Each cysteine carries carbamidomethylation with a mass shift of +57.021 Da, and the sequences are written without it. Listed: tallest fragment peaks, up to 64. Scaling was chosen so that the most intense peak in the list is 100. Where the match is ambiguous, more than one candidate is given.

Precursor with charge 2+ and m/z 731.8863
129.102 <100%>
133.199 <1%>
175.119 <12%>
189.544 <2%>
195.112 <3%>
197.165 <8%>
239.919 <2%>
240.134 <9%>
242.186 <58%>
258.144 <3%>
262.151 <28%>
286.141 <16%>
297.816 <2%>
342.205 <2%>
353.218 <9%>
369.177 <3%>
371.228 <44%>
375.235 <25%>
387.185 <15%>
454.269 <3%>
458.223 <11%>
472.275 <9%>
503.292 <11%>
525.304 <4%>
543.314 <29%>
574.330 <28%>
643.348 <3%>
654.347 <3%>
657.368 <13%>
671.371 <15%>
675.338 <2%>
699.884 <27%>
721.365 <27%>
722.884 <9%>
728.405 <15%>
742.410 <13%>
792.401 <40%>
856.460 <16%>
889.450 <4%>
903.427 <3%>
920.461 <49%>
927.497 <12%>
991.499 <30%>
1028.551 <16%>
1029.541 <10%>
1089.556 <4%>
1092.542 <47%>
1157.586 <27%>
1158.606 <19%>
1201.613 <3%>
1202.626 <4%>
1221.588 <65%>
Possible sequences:
* IKETAQAM[Oxidation]AQLSR (confident)
Modifications: oxidation on M8
Formula: C60H107N19O21S
Calculated mass: 1461.7610 Da
Precursor mass error: -2.0 ppm
Explained intensity: 78%
Cleavages seen: 12 of 12
Measured neutral mass: 1461.758 Da
Order not fixed by the main ion series: none
Matched peaks:
mz,ion
175.119,y1
240.134,int(KE-H2O)
242.186,b2
258.144,int(KE)
262.151,y2
353.218,b3-H2O
371.228,b3
375.235,y3
454.269,b4-H2O
472.275,b4
503.292,y4
525.304,b5-H2O
543.314,b5
574.330,y5
643.348,y12-CH4SO++
654.347,b6-NH3
657.368,y6-CH4SO
671.371,b6
675.338,y12++
699.884,precursor-CH4SO++
721.365,y6
722.884,precursor-H2O++
728.405,y7-CH4SO
742.410,b7
792.401,y7
856.460,y8-CH4SO
889.450,b8
903.427,y8-NH3
920.461,y8
927.497,y9-CH4SO
991.499,y9
1028.551,y10-CH4SO
1092.542,y10
1157.586,y11-CH4SO
1201.613,b11
1202.626,b11 isotope
1221.588,y11

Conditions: Origin (species): Homo sapiens. Enzymatic digestion was performed using trypsin. Tandem mass spectra were obtained by HCD.